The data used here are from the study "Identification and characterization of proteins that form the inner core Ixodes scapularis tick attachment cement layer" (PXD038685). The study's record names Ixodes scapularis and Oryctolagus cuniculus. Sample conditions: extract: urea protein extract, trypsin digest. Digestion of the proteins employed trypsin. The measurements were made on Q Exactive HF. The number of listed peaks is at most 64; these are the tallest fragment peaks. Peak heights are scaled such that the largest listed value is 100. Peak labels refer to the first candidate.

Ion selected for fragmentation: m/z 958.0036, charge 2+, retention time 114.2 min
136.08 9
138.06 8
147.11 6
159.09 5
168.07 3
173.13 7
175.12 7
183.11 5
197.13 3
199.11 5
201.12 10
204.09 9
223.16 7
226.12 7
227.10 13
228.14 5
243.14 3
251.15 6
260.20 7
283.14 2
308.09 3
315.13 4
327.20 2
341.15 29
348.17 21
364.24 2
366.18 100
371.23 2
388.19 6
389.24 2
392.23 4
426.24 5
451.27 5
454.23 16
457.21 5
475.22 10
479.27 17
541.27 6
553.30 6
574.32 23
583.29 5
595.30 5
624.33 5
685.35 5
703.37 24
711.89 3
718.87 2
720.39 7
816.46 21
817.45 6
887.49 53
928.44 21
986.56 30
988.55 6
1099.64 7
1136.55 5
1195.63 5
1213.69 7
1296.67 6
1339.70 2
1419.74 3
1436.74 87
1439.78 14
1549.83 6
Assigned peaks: 175.12: y1; 201.12: a2; 348.17: b3-H2O; 364.24: internal IHI; 366.18: b3; 451.27: a4; 479.27: b4; 718.87: y13++; 1195.63: y10; 1339.70: y12; 1419.74: y13-NH3; 1436.74: y13; 1549.83: y14
Call: DIHIPGSPFQFTVGPFR
Match confidence: highly likely, 90%
Also possible: none in contention
Calculated monoisotopic mass: 1913.9788 Da
Mass error: +7.2 ppm
Bond coverage: 5 of 16
From protein: Uncharacterized protein (IscW_ISCW022060, B7QB85)
Location: 410-426
Precursor neutral mass: 1913.993 Da
Residues the ladder does not order: D1-H3, G6-S7, P8-F16